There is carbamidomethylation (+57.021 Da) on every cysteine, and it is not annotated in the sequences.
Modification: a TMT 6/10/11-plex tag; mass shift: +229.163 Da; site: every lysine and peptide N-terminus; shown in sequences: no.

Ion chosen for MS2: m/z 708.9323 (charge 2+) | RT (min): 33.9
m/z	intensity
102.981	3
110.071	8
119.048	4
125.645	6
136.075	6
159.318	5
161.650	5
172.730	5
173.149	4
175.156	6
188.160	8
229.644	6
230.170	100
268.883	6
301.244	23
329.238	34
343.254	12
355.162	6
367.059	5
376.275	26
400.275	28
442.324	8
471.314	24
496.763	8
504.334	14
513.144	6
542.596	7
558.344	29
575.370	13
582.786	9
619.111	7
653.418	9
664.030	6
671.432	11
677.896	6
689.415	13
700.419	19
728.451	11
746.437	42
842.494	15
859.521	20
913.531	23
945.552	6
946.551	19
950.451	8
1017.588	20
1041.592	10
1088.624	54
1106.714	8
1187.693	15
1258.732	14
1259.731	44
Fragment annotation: 376.275 [y1 +K] | 504.334 [y2 +Q] | 575.370 [y3 +A] | 689.415 [y4 +N] | 746.437 [y5 +G] | 859.521 [y6 +I] | 946.551 [y7 +S] | 1017.588 [y8 +A] | 1088.624 [y9 +A] | 329.238 [b1 +V] | 400.275 [b2 +A] | 471.314 [b3 +A] | 558.344 [b4 +S] | 671.432 [b5 +I] | 728.451 [b6 +G] | 842.494 [b7 +N] | 913.531 [b8 +A] | 1041.592 [b9 +Q] | 653.418 [b5-H2O] | 301.244 [a1] | 700.419 [prec-NH3 2+] | 230.170 [intact tag]
Leading candidate: VAASIGNAQK, 0.99
Chemical formula: C56[13C]8H111N15[15N]2O18; Precursor error: -0.1 ppm; Share of listed intensity explained: 69%; Bond coverage: 9 of 9; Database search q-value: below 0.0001; Organism: Felis catus; Observed mass: 1415.850 Da; Stretches of unproven order: none

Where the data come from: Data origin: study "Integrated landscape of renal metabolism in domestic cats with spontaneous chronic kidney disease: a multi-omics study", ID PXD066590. The analysed material came from Felis catus. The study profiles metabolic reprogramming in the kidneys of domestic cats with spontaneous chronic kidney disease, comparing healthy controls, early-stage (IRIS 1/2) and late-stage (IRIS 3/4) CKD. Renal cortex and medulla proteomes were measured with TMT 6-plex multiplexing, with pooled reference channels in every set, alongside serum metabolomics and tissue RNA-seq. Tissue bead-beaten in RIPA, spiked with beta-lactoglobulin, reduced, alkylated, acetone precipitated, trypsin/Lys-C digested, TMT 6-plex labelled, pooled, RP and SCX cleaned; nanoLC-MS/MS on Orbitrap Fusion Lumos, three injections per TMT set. Sample details: material: kidney medulla. Proteins were subjected to digestion with trypsin. The spectra were recorded on Orbitrap Fusion Lumos.